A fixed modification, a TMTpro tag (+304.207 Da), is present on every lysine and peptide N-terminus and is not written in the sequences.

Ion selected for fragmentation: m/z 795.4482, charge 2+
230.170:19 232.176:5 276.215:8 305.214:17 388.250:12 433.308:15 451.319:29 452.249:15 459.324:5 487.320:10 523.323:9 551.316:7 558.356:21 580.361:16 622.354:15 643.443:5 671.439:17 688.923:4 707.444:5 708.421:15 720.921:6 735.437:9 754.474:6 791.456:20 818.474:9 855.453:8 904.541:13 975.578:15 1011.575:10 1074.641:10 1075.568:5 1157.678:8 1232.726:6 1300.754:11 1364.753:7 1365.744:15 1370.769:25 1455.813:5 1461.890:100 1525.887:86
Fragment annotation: intact tag at 305.214, y1-H2O at 433.308, y1 at 451.319, b1 at 452.249, b2-CH4SO at 487.320, a2 at 523.323, b2 at 551.316, b3-CH4SO at 558.356, y2 at 580.361, b3 at 622.354, b4-CH4SO at 671.439, a4 at 707.444, y3 at 708.421, b4 at 735.437, y4-CH4SO at 791.456, b5-CH4SO at 818.474, y4 at 855.453, y5-CH4SO at 904.541, y6-CH4SO at 975.578, y7-CH4SO at 1074.641, b7-CH4SO at 1075.568
Proposed peptides:
- M[Oxidation]VALM[Oxidation]QEK (secure, 99%)
PTMs: oxidation on M1 and oxidation on M5; Chemical formula: C56[13C]14H122N12[15N]4O20S2; Intensity explained: 45%; Backbone bonds with an ion: 7 of 7; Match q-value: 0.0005; Order not shown by the fragments: none

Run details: The sample analysed here came from Mus musculus. Sample conditions: strain: C57BL/6J; genotype: wild type; mixed in run: ages 6, 15, 24 and 30 months. The proteins were cleaved with trypsin. What were the spectra measured on? Orbitrap Fusion Lumos.